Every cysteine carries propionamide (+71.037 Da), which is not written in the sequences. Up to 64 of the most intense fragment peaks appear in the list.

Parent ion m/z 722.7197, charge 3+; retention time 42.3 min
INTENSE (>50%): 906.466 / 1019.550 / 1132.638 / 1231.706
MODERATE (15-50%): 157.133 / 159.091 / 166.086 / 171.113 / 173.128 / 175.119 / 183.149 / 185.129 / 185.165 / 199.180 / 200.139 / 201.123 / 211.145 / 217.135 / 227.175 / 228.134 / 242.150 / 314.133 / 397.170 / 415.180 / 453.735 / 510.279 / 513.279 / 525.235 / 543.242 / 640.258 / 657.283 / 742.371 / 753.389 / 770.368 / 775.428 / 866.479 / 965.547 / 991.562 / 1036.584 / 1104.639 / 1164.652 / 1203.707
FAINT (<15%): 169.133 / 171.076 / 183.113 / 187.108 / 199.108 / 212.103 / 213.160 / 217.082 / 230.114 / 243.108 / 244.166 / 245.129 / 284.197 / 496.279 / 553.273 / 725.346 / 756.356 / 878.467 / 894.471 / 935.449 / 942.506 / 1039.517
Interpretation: FNRPFLMIIVPTDTQNIF
Estimated probability: 90%
Mods: none | Formula: C102H156N24O26S | Monoisotopic mass: 2165.1343 Da | Matched intensity: 42% | Bonds covered: 6 of 17 | Source protein: Alpha-1-antichymotrypsin (SERPINA3, P01011) | Organism: Homo sapiens | Observed mass: 2165.137 Da | Residues the ladder does not order: F1-L6, P11-I17
Assigned peaks:
m/z 1019.550: b8
m/z 906.466: b7
m/z 1132.638: b9
m/z 1231.706: b10
m/z 657.283: int. PTDTQN
m/z 510.279: b8²⁺
m/z 543.242: int. PTDTQ
m/z 775.428: b6
m/z 1203.707: a10
m/z 314.133: int. PTD
m/z 1104.639: a9
m/z 991.562: a8
m/z 166.086: y1
m/z 415.180: int. PTDT
m/z 453.735: b7²⁺
m/z 878.467: b15-H2O²⁺
m/z 935.449: y8

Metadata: Species of origin: Homo sapiens. The sample: material: cerebral thrombus; clinical group: acute ischemic stroke with large vessel occlusion; treatment: mechanical thrombectomy; extract: gel portion 130-40 kDa, in-gel tryptic digest. Digestion was done with trypsin. Recorded with HCD fragmentation (instrument: Q Exactive).